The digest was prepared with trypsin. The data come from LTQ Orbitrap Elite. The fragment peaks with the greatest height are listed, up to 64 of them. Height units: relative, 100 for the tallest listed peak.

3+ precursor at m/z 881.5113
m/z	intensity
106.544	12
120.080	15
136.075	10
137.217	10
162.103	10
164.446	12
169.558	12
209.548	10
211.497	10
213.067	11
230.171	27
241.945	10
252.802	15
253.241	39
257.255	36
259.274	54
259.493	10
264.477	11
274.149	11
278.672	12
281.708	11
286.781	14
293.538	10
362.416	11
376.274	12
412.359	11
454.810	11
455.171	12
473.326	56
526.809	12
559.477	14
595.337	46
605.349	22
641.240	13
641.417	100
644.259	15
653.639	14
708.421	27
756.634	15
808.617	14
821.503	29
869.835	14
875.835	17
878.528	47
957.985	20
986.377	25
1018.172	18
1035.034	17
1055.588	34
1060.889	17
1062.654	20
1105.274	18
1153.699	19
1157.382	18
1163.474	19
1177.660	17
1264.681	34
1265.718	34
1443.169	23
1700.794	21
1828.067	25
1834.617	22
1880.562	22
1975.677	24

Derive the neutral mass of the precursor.
It is 2641.512 Da, since (m/z − 1.00728) × 3 gives that value.

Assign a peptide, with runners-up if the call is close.
(tmt)-LHDLIGLADSIPLPESTPAPK(tmt), confident

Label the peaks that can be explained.
y1 +K(tmt) = 376.274; y2 +P = 473.326; y4 +PA = 641.417; y8 = 1055.588; y10 +PL = 1265.718; b3 +(tmt)-LHD = 595.337; b4 +L = 708.421; b5 +I = 821.503; b6 +G = 878.528; b8 +LA = 1062.654; b9 +D = 1177.660; p-NH3^3 = 875.835; whole tag = 230.171